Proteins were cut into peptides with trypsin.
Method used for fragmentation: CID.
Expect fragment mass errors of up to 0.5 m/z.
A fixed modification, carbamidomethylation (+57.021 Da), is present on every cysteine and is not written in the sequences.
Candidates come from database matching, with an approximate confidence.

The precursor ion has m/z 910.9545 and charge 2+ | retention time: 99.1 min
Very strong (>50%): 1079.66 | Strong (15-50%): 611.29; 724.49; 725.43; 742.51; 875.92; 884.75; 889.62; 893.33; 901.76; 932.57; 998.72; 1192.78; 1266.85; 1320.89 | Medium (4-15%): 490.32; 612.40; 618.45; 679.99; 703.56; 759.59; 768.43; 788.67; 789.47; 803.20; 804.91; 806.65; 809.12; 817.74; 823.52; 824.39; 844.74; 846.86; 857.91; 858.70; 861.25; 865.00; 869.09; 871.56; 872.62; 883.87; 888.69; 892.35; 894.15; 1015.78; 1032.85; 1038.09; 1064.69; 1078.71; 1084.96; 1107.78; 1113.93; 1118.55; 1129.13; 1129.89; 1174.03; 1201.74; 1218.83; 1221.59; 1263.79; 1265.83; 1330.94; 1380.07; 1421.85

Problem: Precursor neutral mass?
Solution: First m/z − 1.00728, then × 2: 1819.894 Da.

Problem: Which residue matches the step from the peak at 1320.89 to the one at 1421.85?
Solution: The gap is 100.96, which matches threonine (T), residue mass 101.05.

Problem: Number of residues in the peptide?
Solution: Residue count: 17.

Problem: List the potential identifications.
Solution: DAVNTGAIFNDTNEVLK (confident, 99%)

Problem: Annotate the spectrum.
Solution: [(703.56, "y6"), (932.57, "y8"), (1079.66, "y9"), (1192.78, "y10"), (1263.79, "y11"), (1320.89, "y12"), (1421.85, "y13"), (768.43, "y14(2+)"), (742.51, "b8"), (889.62, "b9"), (1118.55, "b11"), (759.59, "y14-H2O(2+)"), (611.29, "b7-H2O"), (724.49, "b8-H2O"), (725.43, "b8-NH3"), (871.56, "b9-H2O"), (872.62, "b9-NH3"), (1201.74, "b12-H2O")]

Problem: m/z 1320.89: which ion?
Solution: The ion observed at m/z 1320.89 is y12. It represents the last 12 residues (GAIFNDTNEVLK), charge 1+.